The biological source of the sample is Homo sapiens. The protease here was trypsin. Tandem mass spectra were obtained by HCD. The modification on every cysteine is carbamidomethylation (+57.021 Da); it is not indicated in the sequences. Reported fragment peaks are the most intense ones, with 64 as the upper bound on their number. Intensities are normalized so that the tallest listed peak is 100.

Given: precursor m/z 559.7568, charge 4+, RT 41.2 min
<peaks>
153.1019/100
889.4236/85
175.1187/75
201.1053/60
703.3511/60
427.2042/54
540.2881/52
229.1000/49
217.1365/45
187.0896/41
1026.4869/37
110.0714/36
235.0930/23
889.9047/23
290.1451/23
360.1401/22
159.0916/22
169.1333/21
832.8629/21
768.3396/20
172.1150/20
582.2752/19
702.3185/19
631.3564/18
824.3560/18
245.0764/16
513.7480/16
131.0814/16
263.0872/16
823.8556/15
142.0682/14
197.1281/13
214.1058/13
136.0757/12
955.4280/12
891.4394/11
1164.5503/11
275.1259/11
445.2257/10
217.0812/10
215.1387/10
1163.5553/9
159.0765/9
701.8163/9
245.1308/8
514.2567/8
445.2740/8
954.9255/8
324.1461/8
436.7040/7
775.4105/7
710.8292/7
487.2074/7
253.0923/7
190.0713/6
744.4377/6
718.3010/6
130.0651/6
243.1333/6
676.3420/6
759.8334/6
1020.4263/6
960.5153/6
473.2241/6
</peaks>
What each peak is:
889.42	y6
175.12	y1
201.11	internal PM-CO
703.35	y5
427.20	y3
540.29	y4
229.10	internal PM
217.14	internal ML-CO
1026.49	y7
110.07	immonium H
235.09	internal MM-CO
290.15	y2
360.14	internal PMM
159.09	immonium W
169.13	a2
832.86	y12^2+
768.34	y11^2+
582.28	y8^2+
702.32	y10-NH3^2+
824.36	y12-NH3^2+
245.08	internal Q(+0.98)D
513.75	y7^2+
263.09	internal MM
823.86	y12-H2O^2+
197.13	b2
214.11	y3^2+
136.08	immonium Y
955.43	y14^2+ 13C
1164.55	y8 13C
275.13	internal HH
217.08	internal Q(+0.98)D-CO
215.14	internal LQ(+0.98)-CO
1163.56	y8
701.82	y10-H2O^2+
245.13	internal ML
954.93	y14^2+
324.15	internal HW
436.70	y6-NH3^2+
710.83	y10^2+
487.21	internal HWY
253.09	internal HD
243.13	internal LQ(+0.98)
759.83	y11-NH3^2+
473.22	internal PMML
Sequence: VPMMLQ(+0.98)DQEHHWYLHDR
ID confidence: 99%
Elemental formula: C99H142N28O28S2
Calculated monoisotopic mass: 2234.9990 Da
Mass error: -0.4 ppm
Bonds covered: 13 of 16
Species: Homo sapiens
Measured neutral mass: 2234.998 Da
Residues whose order the peaks leave open: V1-P2, M4-L5, Q8-E9